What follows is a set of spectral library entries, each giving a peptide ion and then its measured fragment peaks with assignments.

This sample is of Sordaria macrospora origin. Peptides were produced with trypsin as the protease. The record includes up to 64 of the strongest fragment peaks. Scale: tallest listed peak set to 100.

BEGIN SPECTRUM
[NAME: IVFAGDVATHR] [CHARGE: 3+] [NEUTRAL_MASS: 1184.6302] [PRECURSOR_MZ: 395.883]
#Product m/z;height;Annotation
84.045;2;
84.081;2;
86.097;100;immonium L/I
102.055;3;
110.072;4;immonium H
113.071;1;
120.081;77;immonium F
126.444;1;
129.102;5;
136.075;1;
143.118;3;internal-VA-28
147.113;2;
157.133;4;
158.092;3;y1-17
171.113;2;internal-VA
175.119;16;y1
183.113;2;
185.165;56;a2
187.108;2;
191.118;35;internal-FA-28
213.159;15;b2
215.114;2;
219.112;19;internal-FA
219.148;10;internal-VF-28
232.140;8;
235.075;2;
242.635;2;y4^2
244.092;7;internal-AGD
247.144;5;internal-VF
257.124;2;
272.124;2;internal-GDV
276.134;3;internal-FAG
284.134;3;
292.169;2;y5^2
312.177;5;y2
315.166;3;
317.176;3;
329.195;2;
339.206;2;
343.164;1;
345.225;2;
369.188;2;y7-18^2
378.193;7;y7^2
391.160;8;internal-FAGD
402.249;5;
413.224;16;y3
457.287;4;
459.268;4;
466.251;2;y4-18
484.262;35;y4
487.247;3;y9^2
566.305;1;y5-17
567.261;7;
583.330;27;y5
677.402;1;
680.345;9;y6-18
698.362;9;y6
737.363;2;y7-18
755.379;63;y7
755.524;1;
826.416;49;y8
885.552;3;
915.576;6;
973.475;2;y9
END SPECTRUM
Confidence: secure

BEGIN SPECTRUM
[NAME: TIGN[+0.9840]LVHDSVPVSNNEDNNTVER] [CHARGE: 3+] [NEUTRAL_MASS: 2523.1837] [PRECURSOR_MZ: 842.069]
#Product m/z;height;Annotation
175.114;16;
187.144;100;a2
197.128;15;b2-18
202.082;6;internal-SN
215.138;14;b2
245.096;6;
253.094;8;internal-HD
284.160;8;internal-SVP
286.146;4;y2-18
301.824;20;
304.161;23;y2
344.163;10;
403.231;15;y3
421.182;6;
439.192;9;internal-VHDS
504.278;15;y4
505.275;5;
544.282;11;
589.278;15;
591.277;12;
618.317;15;y5
636.313;6;
637.290;9;
641.290;5;internal-PVSNNE
661.315;6;
721.351;9;
724.326;7;
732.363;44;y6
736.330;9;
805.385;25;
823.399;30;
847.386;68;y7
851.420;4;b8
920.441;12;b9-18
938.459;21;b9
958.425;4;y8-18
959.414;7;y8-17
976.429;46;y8
1009.518;14;
1019.517;67;b10-18
1037.527;91;b10
1040.552;4;
1041.540;9;
1042.552;20;
1056.425;4;
1073.453;13;y9-17
1090.464;37;y9
1097.529;19;
1098.532;19;
1147.509;10;
1156.032;13;
1187.502;6;y10-17
1188.485;4;
1204.510;17;y10
1233.652;12;b12
1234.635;13;
1257.506;6;
1270.613;11;
1274.515;21;y11-17
1291.547;78;y11
1390.598;7;y12
1470.649;43;y13-17
1487.659;51;y13
1789.806;4;
END SPECTRUM
Confidence: probable